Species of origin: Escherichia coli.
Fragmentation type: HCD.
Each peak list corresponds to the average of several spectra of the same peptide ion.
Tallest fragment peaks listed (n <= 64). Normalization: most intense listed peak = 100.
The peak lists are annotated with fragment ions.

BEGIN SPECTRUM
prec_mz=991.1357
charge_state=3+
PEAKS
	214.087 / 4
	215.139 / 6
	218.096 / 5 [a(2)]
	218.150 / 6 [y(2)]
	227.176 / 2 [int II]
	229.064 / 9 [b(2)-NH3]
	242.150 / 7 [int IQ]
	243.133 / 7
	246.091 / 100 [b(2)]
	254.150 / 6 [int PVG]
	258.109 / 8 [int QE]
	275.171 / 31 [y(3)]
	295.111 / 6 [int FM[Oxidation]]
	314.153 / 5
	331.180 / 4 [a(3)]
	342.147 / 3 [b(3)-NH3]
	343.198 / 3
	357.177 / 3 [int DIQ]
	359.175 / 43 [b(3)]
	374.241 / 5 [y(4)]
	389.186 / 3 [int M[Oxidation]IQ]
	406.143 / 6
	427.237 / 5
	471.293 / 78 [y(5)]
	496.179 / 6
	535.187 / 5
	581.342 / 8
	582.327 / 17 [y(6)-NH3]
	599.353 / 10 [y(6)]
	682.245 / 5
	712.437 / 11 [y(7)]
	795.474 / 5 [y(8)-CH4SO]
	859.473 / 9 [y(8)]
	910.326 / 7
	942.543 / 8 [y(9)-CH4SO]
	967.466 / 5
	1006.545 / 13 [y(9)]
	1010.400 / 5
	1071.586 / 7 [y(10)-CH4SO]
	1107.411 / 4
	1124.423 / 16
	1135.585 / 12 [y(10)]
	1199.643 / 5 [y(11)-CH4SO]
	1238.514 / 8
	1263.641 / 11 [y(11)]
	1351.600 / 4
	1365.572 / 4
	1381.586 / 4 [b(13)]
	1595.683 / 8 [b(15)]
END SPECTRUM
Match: MNIIN[Deamidated]GGEHADNNVDIQEFM[Oxidation]IQPVGAK
P(correct): 0.80
Other contenders: MNIINGGEHADNN[Deamidated]VDIQEFM[Oxidation]IQPVGAK (prob. 0.10); MNIINGGEHADN[Deamidated]NVDIQEFM[Oxidation]IQPVGAK (prob. 0.05)
The doubt is over which residue is modified.
Organism: Escherichia coli